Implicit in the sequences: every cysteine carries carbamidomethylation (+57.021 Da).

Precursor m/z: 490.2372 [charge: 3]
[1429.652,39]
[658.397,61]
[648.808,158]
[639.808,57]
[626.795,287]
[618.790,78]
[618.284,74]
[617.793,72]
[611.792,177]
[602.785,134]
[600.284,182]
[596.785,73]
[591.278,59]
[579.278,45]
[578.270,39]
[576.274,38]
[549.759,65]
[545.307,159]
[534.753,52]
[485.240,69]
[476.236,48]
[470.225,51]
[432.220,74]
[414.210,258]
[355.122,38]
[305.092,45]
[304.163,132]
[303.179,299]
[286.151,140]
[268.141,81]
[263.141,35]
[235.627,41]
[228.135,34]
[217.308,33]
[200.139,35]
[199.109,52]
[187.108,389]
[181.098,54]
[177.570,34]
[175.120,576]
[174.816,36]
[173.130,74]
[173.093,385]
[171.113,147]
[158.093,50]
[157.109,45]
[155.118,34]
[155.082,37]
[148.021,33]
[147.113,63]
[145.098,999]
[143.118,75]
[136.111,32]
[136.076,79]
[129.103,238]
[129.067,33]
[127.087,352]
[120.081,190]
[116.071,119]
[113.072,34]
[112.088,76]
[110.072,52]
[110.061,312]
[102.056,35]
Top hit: ATPTEVSSILEQR with a calcium ion in place of two protons (+37.947 Da) (unlocalised), good
Protein's organism: Sordaria macrospora
Peak identities: 175.120 = y1; 303.179 = y2; 432.220 = y3; 545.307 = y4; 658.397 = y5; 549.759 = y9^2; 600.284 = y10^2; 648.808 = y11^2; 173.093 = b2; 157.109 = y1-18; 158.093 = y1-17; 286.151 = y2-17; 414.210 = y3-18; 591.278 = y10-18^2; 639.808 = y11-18^2; 155.082 = b2-18; 145.098 = a2; 171.113 = internal TP-28; 181.098 = internal TP-18; 187.108 = internal VS; 199.109 = internal TP; 102.056 = Imm-E; 112.088 = Imm-R-17

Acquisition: Source species: Sordaria macrospora. Experimental condition: genotype: wild type; medium: SWG medium. Proteolysis: trypsin. The instrument in this experiment was Q Exactive HF; ions were fragmented by HCD.